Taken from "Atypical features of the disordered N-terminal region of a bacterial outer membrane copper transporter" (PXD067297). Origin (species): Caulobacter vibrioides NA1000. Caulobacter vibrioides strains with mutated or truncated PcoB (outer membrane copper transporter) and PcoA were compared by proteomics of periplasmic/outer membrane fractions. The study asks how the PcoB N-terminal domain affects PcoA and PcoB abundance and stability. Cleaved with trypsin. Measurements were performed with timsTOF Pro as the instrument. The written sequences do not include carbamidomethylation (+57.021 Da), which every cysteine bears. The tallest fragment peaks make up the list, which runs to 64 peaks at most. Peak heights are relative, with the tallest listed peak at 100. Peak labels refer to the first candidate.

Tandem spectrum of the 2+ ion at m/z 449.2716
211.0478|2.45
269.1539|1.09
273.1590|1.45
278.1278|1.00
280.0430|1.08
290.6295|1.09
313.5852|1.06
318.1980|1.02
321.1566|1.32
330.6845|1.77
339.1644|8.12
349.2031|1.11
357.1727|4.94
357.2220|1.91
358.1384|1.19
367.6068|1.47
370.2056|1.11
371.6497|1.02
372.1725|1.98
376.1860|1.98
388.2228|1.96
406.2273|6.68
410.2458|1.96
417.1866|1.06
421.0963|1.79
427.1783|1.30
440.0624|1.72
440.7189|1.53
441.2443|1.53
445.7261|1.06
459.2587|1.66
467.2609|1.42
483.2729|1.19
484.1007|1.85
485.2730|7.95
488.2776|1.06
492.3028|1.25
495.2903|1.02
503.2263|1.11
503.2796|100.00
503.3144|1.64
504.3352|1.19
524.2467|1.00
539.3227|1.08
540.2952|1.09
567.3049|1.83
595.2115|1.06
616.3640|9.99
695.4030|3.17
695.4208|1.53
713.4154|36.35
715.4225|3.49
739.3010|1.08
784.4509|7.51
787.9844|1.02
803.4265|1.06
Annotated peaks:
| m/z | ion |
|---|---|
| 349.20 | y3 |
| 406.23 | y4 |
| 503.28 | y5 |
| 616.36 | y6 |
| 713.42 | y7 |
| 784.45 | y8 |
| 485.27 | y5-H2O |
| 695.40 | y7-H2O |
| 357.17 | internal PGTT |
Candidates, best first:
1. IAPIPGTTK - 99%
Modified residues: none; Chemical formula: C41H72N10O12; Monoisotopic mass: 896.5331 Da; Mass error: -5.0 ppm; Explained intensity: 71%; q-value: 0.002; From protein: Aldo/keto reductase family protein (CCNA_03097, A0A0H3CCD3); Observed mass: 896.529 Da; Termini: one end was not made by the enzyme; Stretches of unproven order: T7-K9